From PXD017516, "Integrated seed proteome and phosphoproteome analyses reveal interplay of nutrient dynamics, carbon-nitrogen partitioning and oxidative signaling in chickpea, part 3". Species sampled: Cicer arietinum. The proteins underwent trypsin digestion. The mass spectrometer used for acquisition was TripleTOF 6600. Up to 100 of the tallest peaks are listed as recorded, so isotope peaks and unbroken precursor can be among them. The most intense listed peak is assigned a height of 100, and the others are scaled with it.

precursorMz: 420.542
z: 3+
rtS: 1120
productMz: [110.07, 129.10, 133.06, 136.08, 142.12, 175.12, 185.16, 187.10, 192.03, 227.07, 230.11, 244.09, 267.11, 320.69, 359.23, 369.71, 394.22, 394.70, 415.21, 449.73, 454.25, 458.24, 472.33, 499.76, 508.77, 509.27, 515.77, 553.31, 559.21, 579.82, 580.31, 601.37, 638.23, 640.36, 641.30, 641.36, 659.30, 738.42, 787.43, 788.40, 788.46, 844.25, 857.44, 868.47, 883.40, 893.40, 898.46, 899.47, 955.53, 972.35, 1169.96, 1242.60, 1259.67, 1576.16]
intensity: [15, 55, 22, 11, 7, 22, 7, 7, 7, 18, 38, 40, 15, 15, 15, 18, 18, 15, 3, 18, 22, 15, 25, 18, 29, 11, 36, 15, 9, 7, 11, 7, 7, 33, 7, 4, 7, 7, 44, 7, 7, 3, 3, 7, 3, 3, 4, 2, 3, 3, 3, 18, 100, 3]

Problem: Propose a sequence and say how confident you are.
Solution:
  DQTQFSVAHAR (firm, 99%)

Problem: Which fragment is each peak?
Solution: 110.07 imm(H) | 175.12 y1 | 227.07 b2-NH3 | 244.09 b2 | 320.69 y6++ | 394.22 y7++ | 449.73 y8-NH3++ | 454.25 y4 | 458.24 y8++ | 499.76 y9-H2O++ | 508.77 y9++ | 553.31 y5 | 640.36 y6 | 641.36 y6 isotope | 787.43 y7 | 898.46 y8-NH3 | 899.47 y8-NH3 isotope

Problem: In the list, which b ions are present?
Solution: b2.